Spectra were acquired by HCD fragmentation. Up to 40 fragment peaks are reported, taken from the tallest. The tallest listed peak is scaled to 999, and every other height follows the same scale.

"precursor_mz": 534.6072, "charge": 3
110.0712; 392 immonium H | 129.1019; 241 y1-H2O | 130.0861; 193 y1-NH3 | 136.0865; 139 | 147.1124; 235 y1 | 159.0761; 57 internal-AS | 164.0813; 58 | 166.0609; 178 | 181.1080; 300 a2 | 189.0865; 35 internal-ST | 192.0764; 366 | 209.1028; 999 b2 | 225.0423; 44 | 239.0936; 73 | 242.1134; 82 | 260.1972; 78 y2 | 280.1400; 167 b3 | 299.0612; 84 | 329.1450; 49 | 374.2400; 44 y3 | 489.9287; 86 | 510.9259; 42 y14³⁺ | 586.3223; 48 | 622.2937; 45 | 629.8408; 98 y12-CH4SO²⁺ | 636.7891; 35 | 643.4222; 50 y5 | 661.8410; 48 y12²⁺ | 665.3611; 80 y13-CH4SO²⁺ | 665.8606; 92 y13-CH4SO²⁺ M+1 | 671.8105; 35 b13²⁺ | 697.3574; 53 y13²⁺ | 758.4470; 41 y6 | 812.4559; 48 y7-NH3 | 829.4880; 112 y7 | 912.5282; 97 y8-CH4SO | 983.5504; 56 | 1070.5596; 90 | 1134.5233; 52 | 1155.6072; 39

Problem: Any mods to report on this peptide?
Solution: Yes. The peptide carries the following: oxidation on M8.

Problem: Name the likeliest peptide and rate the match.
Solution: AHASTSAM[+15.9949]ADRINIK
Confidence: 0.99